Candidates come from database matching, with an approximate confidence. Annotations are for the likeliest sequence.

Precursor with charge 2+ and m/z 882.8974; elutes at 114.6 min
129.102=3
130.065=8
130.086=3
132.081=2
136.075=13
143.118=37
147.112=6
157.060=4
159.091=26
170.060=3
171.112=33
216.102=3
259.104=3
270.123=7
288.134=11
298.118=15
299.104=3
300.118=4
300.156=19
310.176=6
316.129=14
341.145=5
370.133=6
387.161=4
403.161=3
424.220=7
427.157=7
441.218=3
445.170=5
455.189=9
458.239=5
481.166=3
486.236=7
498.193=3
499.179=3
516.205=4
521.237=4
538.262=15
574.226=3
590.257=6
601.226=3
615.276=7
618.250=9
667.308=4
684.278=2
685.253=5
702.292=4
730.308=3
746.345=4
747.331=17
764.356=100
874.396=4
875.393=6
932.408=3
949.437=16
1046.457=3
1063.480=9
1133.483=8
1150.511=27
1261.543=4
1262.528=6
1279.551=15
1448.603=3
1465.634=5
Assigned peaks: y1 +K 147.112 | y2 +Y 310.176 | y3 +N 424.220 | y4 +N 538.262 | y5 +E 667.308 | y6 +P 764.356 | y8 +GQ 949.437 | y9 +N 1063.480 | y10 +S 1150.511 | y11 +E 1279.551 | y12 +W 1465.634 | b2 +AV 171.112 | b3 +E 300.156 | b4 +W 486.236 | b5 +E 615.276 | y1-H2O 129.102 | y1-NH3 130.086 | y4-NH3 521.237 | y6-H2O 746.345 | y6-NH3 747.331 | y7-NH3 875.393 | y8-NH3 932.408 | y9-NH3 1046.457 | y10-NH3 1133.483 | y11-H2O 1261.543 | y11-NH3 1262.528 | y12-NH3 1448.603 | a2 143.118 | a4 458.239 | int(SNG) 259.104 | int(EW-CO) 288.134 | int(EW-H2O) 298.118 | int(EW) 316.129 | int(PEN) 341.145 | int(SNGQ) 387.161 | int(WES) 403.161 | int(EWE) 445.170 | int(PENN) 455.189 | int(PENNY) 618.250 | immonium Y 136.075 | immonium W 159.091
Match: AVEWESNGQPENNYK (firm)
Modifications: none | Formula: C76H109N21O28 | Calculated monoisotopic mass: 1763.7751 Da | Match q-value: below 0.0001 | Residues whose order the peaks leave open: A1-V2, G8-Q9

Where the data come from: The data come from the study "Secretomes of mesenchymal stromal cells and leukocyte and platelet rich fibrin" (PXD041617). Derived from Homo sapiens. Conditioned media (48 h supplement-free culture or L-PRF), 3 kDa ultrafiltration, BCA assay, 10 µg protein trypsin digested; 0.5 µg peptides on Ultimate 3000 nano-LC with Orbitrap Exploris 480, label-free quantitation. Experimental condition: material: L-PRF conditioned medium; extract: conditioned medium, 3 kDa ultrafiltration. The sample was digested using trypsin. Tandem mass spectra were obtained by HCD.